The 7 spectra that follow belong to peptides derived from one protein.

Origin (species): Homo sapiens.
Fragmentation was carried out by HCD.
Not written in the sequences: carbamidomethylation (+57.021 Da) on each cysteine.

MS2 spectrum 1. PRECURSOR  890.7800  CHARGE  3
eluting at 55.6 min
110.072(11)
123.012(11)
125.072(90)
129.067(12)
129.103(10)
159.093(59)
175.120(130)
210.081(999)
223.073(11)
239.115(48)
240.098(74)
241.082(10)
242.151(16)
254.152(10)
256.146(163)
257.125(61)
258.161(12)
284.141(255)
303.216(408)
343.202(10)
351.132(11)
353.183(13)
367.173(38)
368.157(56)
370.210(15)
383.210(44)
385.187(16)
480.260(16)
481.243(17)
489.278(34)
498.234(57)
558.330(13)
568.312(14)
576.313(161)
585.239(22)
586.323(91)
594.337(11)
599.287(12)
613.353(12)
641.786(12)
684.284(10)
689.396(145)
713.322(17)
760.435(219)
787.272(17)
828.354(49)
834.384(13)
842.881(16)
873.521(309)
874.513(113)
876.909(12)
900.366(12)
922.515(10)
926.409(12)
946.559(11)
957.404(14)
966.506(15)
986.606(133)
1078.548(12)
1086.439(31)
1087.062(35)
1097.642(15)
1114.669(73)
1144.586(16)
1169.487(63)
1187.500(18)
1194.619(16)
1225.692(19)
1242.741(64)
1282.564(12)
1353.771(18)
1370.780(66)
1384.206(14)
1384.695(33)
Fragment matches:
175.120	y1
303.216	y2
489.278	y4
576.313	y5
689.396	y6
760.435	y7
873.521	y8
986.606	y9
1114.669	y10
1242.741	y11
1370.780	y12
1087.062	y19(2+)
1144.586	y20(2+)
284.141	b2
383.210	b3
498.234	b4
599.287	b5
713.322	b6
828.354	b7
957.404	b8
1086.439	b9
1187.500	b10
1097.642	y10-NH3
1225.692	y11-NH3
613.353	y11-NH3(2+)
1353.771	y12-NH3
1078.548	y19-NH3(2+)
1169.487	b10-H2O
1282.564	b11-H2O
256.146	a2
242.151	int IQ
257.125	int QQ
343.202	int TIQ
370.210	int IQQ
385.187	int QQQ
159.093	Imm-W
Peptide: PWVDTNDEETIQQQILALSADKR (0.90)

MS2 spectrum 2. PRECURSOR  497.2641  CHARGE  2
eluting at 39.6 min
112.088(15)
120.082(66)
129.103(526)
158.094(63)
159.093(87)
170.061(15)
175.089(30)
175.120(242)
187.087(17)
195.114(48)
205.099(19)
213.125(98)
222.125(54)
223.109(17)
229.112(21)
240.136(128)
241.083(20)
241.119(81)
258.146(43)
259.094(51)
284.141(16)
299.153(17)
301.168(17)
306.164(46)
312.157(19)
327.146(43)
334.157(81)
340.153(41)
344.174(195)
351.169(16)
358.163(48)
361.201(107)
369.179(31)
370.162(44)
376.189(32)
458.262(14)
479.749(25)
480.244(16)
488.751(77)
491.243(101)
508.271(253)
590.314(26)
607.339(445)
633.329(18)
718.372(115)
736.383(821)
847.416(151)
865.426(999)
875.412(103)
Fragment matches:
175.120	y1
361.201	y2
508.271	y3
607.339	y4
736.383	y5
865.426	y6
258.146	b2
633.329	b5
158.094	y1-NH3
344.174	y2-NH3
491.243	y3-NH3
590.314	y4-NH3
718.372	y5-H2O
847.416	y6-H2O
240.136	b2-H2O
241.119	b2-NH3
369.179	b3-H2O
370.162	b3-NH3
488.751	p-NH3(2+)
241.083	int EE-H2O
259.094	int EE
306.164	int FW-CO
334.157	int FW
340.153	int EEV-H2O
358.163	int EEV
376.189	int EVF
112.088	Imm-R-NH3
120.082	Imm-F
159.093	Imm-W
Peptide: KEEVFWR (0.99)

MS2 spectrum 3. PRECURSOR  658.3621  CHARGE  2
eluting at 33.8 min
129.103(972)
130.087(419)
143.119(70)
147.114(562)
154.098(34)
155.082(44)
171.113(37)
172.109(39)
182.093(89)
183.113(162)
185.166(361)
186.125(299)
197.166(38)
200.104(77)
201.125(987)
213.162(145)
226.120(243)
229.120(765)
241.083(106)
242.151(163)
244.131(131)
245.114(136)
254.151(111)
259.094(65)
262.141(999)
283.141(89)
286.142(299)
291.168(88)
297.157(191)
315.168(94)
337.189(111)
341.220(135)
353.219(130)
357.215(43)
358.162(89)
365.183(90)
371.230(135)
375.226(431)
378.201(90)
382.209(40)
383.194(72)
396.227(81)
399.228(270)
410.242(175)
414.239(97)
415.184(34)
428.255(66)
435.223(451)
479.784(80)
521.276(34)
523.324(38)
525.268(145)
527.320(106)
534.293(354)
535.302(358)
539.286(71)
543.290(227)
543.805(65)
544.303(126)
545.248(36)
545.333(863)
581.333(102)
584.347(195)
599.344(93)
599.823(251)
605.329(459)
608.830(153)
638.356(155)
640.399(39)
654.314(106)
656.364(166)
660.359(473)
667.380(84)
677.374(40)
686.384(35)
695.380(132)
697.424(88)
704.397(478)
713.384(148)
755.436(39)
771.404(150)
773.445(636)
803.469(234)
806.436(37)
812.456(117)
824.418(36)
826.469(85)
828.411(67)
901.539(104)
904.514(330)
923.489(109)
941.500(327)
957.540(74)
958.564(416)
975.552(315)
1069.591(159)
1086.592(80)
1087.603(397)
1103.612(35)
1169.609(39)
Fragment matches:
147.114	y1
262.141	y2
375.226	y3
545.333	y5
660.359	y6
773.445	y7
901.539	y8
958.564	y9
479.784	y9(2+)
1087.603	y10
544.303	y10(2+)
608.830	y11(2+)
229.120	b2
358.162	b3
415.184	b4
656.364	b6
828.411	b8
941.500	b9
1169.609	b11
129.103	y1-H2O
130.087	y1-NH3
244.131	y2-H2O
245.114	y2-NH3
357.215	y3-H2O
527.320	y5-H2O
755.436	y7-H2O
1069.591	y10-H2O
535.302	y10-H2O(2+)
599.823	y11-H2O(2+)
525.268	b5-H2O
638.356	b6-H2O
923.489	b9-H2O
201.125	a2
143.119	int GI-CO
171.113	int GI
186.125	int GK
241.083	int EE-H2O
259.094	int EE
286.142	int IDG
297.157	int EGK-H2O
315.168	int EGK
399.228	int IDGI
414.239	int GKID
428.255	int EGKI
Peptide: VEEGKIDGIIDK (0.99)

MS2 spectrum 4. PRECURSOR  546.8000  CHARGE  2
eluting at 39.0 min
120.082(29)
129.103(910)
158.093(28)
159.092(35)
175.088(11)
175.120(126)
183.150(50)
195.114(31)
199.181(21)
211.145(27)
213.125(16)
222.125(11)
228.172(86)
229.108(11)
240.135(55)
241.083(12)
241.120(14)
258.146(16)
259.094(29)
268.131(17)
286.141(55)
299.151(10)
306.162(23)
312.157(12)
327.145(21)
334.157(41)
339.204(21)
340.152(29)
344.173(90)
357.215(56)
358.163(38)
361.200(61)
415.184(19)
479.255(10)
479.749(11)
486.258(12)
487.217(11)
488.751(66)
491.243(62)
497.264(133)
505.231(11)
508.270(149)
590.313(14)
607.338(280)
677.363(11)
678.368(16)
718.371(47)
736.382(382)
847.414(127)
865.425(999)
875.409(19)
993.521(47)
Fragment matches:
175.120	y1
361.200	y2
508.270	y3
607.338	y4
736.382	y5
865.425	y6
993.521	y7
497.264	y7(2+)
228.172	b2
357.215	b3
486.258	b4
158.093	y1-NH3
344.173	y2-NH3
491.243	y3-NH3
590.313	y4-NH3
718.371	y5-H2O
847.414	y6-H2O
488.751	y7-NH3(2+)
211.145	b2-NH3
339.204	b3-H2O
240.135	int KE-H2O
241.083	int EE-H2O
258.146	int KE
259.094	int EE
306.162	int FW-CO
334.157	int FW
340.152	int EEV-H2O
358.163	int EEV
505.231	int EEVF
120.082	Imm-F
159.092	Imm-W
Peptide: VKEEVFWR (0.99)

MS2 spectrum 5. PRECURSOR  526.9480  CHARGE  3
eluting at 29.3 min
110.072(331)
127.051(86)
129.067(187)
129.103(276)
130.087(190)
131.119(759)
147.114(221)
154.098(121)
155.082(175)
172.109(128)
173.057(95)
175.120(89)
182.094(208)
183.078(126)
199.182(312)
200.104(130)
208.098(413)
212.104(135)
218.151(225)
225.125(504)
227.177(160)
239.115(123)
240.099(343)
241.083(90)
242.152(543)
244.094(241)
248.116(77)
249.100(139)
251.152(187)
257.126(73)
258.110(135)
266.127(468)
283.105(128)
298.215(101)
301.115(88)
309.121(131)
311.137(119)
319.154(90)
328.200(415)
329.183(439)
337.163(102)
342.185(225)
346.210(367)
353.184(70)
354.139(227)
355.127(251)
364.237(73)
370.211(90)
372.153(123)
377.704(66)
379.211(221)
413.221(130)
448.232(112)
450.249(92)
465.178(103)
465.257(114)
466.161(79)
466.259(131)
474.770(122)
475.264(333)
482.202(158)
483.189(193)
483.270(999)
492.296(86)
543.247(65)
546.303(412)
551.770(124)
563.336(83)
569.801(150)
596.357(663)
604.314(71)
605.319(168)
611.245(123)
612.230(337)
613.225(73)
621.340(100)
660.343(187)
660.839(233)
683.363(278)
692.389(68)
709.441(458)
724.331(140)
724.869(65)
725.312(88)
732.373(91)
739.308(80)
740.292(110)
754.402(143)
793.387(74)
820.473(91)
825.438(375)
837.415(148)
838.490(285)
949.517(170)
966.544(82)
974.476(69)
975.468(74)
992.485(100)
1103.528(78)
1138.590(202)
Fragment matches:
147.114	y1
218.151	y2
346.210	y3
483.270	y4
596.357	y5
709.441	y6
838.490	y7
966.544	y8
1138.590	y10
569.801	y10(2+)
605.319	y11(2+)
242.152	b2
370.211	b3
129.103	y1-H2O
130.087	y1-NH3
328.200	y3-H2O
329.183	y3-NH3
465.257	y4-H2O
820.473	y7-H2O
949.517	y8-NH3
474.770	y8-H2O(2+)
475.264	y8-NH3(2+)
660.343	y12-H2O(2+)
660.839	y12-NH3(2+)
724.869	y13-NH3(2+)
225.125	b2-NH3
353.184	b3-NH3
724.331	b7-NH3
244.094	int AGD
257.126	int QAG
301.115	int GDQ
337.163	int HQA
364.237	int LLH
372.153	int QAGD
379.211	int LHQ
450.249	int LHQA
492.296	int LLHQ
110.072	Imm-H
Peptide: LQQAGDQELLHQAK (0.99)

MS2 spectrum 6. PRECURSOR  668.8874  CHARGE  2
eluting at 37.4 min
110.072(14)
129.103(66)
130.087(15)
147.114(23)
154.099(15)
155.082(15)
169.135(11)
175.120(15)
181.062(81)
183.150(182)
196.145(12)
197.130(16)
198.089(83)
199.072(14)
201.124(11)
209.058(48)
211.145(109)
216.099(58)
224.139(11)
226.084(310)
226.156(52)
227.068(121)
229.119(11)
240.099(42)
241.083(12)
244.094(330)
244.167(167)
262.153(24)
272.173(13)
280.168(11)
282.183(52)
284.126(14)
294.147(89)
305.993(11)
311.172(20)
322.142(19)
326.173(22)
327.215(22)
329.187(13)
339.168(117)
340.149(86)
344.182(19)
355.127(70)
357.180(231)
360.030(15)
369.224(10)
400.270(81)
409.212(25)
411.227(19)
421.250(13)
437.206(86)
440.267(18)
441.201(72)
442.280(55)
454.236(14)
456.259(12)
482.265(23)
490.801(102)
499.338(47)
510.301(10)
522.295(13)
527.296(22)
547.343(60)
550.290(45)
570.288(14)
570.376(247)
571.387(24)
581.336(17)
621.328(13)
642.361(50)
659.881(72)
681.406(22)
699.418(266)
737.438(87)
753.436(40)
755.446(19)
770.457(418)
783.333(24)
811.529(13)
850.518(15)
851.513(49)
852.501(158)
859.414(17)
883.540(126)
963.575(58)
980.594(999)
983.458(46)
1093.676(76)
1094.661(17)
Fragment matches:
147.114	y1
244.167	y2
400.270	y3
499.338	y4
570.376	y5
699.418	y6
770.457	y7
883.540	y8
980.594	y9
490.801	y9(2+)
1093.676	y10
547.343	y10(2+)
244.094	b2
357.180	b3
454.236	b4
129.103	y1-H2O
130.087	y1-NH3
226.156	y2-H2O
681.406	y6-H2O
753.436	y7-NH3
963.575	y9-NH3
226.084	b2-H2O
227.068	b2-NH3
339.168	b3-H2O
340.149	b3-NH3
437.206	b4-NH3
550.290	b5-NH3
621.328	b6-NH3
216.099	a2
329.187	a3
659.881	p-H2O(2+)
183.150	int LP-CO
201.124	int DL-CO
211.145	int LP
229.119	int DL
282.183	int PLA
326.173	int DLP
327.215	int AVR
411.227	int PLAE
456.259	int EAVR
482.265	int PLAEA
581.336	int PLAEAV
Peptide: QDLPLAEAVRPK (0.99)

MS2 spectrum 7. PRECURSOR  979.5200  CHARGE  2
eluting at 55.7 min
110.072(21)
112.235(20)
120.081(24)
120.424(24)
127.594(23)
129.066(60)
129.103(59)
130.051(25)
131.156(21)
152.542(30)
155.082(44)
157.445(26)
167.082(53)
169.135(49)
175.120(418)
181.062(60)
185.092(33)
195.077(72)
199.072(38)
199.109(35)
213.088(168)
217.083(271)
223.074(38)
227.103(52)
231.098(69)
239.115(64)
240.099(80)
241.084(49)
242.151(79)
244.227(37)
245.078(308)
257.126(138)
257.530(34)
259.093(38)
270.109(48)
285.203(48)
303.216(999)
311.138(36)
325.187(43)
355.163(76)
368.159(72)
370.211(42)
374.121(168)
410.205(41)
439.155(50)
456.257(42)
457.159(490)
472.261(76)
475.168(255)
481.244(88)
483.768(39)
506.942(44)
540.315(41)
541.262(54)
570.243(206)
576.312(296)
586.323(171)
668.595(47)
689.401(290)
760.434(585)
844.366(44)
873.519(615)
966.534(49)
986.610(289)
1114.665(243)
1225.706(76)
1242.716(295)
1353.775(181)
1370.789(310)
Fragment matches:
175.120	y1
303.216	y2
576.312	y5
689.401	y6
760.434	y7
873.519	y8
986.610	y9
1114.665	y10
1242.716	y11
1370.789	y12
245.078	b2
374.121	b3
475.168	b4
844.366	b7
285.203	y2-H2O
472.261	y4-NH3
1225.706	y11-NH3
457.159	b4-H2O
570.243	b5-H2O
217.083	a2
213.088	int ET-H2O
231.098	int ET
241.084	int EE-H2O
242.151	int IQ
257.126	int QQ
259.093	int EE
370.211	int IQQ
Peptide: DEETIQQQILALSADKR (0.99)

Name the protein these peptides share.
Synapse-associated protein 1 (SYAP1, Q96A49).

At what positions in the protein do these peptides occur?
LQQAGDQELLHQAK (42-55), VEEGKIDGIIDK (87-98), PWVDTNDEETIQQQILALSADKR (126-148), DEETIQQQILALSADKR (132-148), VKEEVFWR (193-200), KEEVFWR (194-200), QDLPLAEAVRPK (236-247).

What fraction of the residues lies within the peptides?
20% of the protein: 69 of 352 residues.